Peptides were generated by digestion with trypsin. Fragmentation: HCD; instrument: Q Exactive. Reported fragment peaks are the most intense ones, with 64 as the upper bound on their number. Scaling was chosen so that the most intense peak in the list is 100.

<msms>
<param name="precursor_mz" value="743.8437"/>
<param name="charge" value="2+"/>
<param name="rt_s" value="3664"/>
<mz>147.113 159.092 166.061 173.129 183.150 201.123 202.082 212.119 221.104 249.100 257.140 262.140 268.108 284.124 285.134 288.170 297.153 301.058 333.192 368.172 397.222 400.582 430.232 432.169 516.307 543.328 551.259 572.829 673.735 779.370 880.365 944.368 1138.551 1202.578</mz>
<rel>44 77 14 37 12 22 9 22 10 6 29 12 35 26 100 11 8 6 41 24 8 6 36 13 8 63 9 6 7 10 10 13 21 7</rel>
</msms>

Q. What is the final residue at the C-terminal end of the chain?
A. K = lysine.

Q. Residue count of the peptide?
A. 11 residues long.

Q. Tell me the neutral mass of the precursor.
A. 1485.673 Da, calculated as (m/z − 1.00728) × 2.

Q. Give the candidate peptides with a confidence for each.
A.
1. FHM(ox)YEGYPLWK: 99%

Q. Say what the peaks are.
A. y1 (147.113), imm. W (159.092), a2 (257.140), b2 (285.134), y2 (333.192), b3-64 (368.172), int PLW (397.222), b3 (432.169), y4 (543.328), b7-64 (880.365), b7 (944.368), y9-64 (1138.551)

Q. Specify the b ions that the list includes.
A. b2, b3 and b7.

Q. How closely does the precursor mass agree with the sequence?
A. m/z calculated: 743.8448. Resulting error: -1.5 ppm.